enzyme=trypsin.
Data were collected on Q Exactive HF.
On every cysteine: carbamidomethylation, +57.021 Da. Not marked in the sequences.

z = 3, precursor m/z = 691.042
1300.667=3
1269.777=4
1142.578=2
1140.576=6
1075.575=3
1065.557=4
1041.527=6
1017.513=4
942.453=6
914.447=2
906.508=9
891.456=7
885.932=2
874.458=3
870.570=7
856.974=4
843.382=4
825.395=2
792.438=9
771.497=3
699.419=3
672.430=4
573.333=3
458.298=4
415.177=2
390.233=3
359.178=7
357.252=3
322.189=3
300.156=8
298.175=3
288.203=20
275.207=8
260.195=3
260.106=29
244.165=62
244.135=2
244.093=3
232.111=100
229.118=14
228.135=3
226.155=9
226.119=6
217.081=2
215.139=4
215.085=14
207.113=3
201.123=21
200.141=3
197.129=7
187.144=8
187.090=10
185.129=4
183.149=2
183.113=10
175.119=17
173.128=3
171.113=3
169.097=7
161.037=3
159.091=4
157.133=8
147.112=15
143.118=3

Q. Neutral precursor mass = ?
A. The value is 2070.104 Da, the product of (m/z − 1.00728) and 3.

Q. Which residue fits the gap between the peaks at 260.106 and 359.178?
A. The two peaks differ by 99.072; this matches valine (V), residue mass 99.068.

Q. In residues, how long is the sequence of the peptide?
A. Residues: 19.

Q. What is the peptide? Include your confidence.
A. CVVEADQGDKVVVTITLPK (very high, 99%)

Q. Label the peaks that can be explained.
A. {"232.111": "a2", "244.165": "y2", "260.106": "b2", "201.123": "int. VT", "147.112": "y1", "229.118": "int. VE", "183.113": "int. VT-H2O", "226.155": "y2-H2O", "906.508": "y17++", "300.156": "int. VEA", "187.144": "int. TI-CO", "359.178": "b3", "197.129": "int. TI-H2O", "870.570": "y8", "856.974": "y16++", "215.139": "int. TI", "458.298": "y4", "1269.777": "y12", "672.430": "y6", "771.497": "y7", "699.419": "y13++", "244.093": "int. DQ", "173.128": "int. VT-CO", "357.252": "y3"}

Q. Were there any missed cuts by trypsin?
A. It contains 1, located after K10.

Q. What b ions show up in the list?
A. b2 and b3.

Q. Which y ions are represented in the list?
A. y1, y2, y3, y4, y6, y7, y8, y12, y13, y16 and y17.

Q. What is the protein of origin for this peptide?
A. Transglutaminase-like domain-containing protein (DPMN_165243, A0A9D4EVQ6), residues 418 to 436.